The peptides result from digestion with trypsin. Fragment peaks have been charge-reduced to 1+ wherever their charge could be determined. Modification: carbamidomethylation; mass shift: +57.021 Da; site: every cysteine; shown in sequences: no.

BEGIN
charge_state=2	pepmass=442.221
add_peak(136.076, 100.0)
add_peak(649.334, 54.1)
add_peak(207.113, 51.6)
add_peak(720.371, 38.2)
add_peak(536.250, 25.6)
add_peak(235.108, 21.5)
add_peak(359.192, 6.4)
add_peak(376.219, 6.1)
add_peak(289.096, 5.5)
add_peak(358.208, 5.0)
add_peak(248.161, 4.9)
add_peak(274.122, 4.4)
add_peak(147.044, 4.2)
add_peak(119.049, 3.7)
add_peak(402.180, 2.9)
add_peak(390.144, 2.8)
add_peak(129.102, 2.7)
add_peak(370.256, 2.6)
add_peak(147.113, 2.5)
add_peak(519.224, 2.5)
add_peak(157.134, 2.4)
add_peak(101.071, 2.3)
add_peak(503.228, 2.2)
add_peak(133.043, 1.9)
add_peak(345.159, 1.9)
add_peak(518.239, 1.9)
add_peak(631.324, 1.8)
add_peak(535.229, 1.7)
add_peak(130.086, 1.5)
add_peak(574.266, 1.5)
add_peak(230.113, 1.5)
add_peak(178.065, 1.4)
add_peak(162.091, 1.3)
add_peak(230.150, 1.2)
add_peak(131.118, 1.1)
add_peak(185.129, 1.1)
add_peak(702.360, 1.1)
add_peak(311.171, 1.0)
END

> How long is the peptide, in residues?
It has 7 residues.

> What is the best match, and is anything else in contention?
YALCQTK (confident)

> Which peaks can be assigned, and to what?
147.113 y1
248.161 y2
376.219 y3
536.250 y4
649.334 y5
720.371 y6
235.108 b2
129.102 y1-H2O
130.086 y1-NH3
230.150 y2-H2O
358.208 y3-H2O
359.192 y3-NH3
518.239 y4-H2O
519.224 y4-NH3
631.324 y5-H2O
702.360 y6-H2O
207.113 a2
157.134 internal-AL-CO
185.129 internal-AL
230.113 internal-QT
274.122 internal-LC
289.096 internal-CQ
345.159 internal-ALC
390.144 internal-CQT
402.180 internal-LCQ
503.228 internal-LCQT
101.071 Imm-Q
133.043 Imm-C(cam)
136.076 Imm-Y

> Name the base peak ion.
m/z 136.076, ion Imm-Y, the immonium ion of tyrosine.